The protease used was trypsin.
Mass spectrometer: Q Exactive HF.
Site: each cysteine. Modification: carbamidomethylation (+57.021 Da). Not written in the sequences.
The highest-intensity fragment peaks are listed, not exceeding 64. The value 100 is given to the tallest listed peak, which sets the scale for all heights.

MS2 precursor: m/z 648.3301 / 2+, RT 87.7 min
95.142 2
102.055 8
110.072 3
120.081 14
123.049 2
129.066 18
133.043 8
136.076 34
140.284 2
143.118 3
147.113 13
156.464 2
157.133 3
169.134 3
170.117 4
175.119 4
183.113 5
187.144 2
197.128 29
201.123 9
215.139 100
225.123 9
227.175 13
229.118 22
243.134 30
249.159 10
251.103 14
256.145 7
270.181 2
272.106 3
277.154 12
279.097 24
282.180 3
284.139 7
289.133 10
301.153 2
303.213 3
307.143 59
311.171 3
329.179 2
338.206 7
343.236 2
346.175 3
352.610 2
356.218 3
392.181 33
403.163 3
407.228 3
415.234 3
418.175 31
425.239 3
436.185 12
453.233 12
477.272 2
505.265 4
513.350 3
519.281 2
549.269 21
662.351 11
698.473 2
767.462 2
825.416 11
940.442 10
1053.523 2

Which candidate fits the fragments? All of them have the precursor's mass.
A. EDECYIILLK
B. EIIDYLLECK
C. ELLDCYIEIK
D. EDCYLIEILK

B - EIIDYLLECK.

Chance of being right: 99%
Marked peaks: 215.139 -> a2+ | 307.143 -> y2+ | 136.076 -> immonium Y | 392.181 -> internal-IDY | 418.175 -> y3-H2O+ | 243.134 -> b2+ | 279.097 -> internal-DY | 229.118 -> internal-ID | 549.269 -> y4+ | 251.103 -> internal-DY-CO | 147.113 -> y1+ | 227.175 -> internal-II | 436.185 -> y3+ | 453.233 -> b4-H2O+ | 277.154 -> internal-YL | 662.351 -> y5+ | 825.416 -> y6+ | 249.159 -> internal-YL-CO | 289.133 -> y2-H2O+ | 940.442 -> y7+ | 201.123 -> internal-ID-CO | 225.123 -> b2-H2O+ | 102.055 -> a1+ | 133.043 -> immonium C(cam) | 338.206 -> b3-H2O+ | 505.265 -> internal-IIDY | 356.218 -> b3+ | 403.163 -> internal-LEC | 1053.523 -> y8+ | 519.281 -> internal-YLLE